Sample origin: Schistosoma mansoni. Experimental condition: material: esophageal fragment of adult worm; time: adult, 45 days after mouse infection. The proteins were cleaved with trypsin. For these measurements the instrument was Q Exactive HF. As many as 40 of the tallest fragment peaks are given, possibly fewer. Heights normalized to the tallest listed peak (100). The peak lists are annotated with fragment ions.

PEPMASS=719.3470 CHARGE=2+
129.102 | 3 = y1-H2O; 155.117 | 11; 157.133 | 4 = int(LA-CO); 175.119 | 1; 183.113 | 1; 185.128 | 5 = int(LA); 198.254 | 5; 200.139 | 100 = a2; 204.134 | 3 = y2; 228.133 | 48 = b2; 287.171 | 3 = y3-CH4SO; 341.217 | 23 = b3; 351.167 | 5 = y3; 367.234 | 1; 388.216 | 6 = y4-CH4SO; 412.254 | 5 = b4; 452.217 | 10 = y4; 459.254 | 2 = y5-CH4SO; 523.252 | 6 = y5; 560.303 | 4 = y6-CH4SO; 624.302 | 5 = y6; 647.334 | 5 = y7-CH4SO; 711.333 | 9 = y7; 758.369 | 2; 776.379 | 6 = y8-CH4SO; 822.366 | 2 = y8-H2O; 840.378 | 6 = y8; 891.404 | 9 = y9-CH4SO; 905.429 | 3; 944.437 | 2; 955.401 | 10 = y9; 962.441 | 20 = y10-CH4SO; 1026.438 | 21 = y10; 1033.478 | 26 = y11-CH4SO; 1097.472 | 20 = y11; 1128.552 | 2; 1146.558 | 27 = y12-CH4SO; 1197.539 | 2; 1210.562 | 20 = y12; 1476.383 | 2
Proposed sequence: (+57.02)-GILAADESTATM(+15.99)GK (0.70)
Observed mass: 1436.679 Da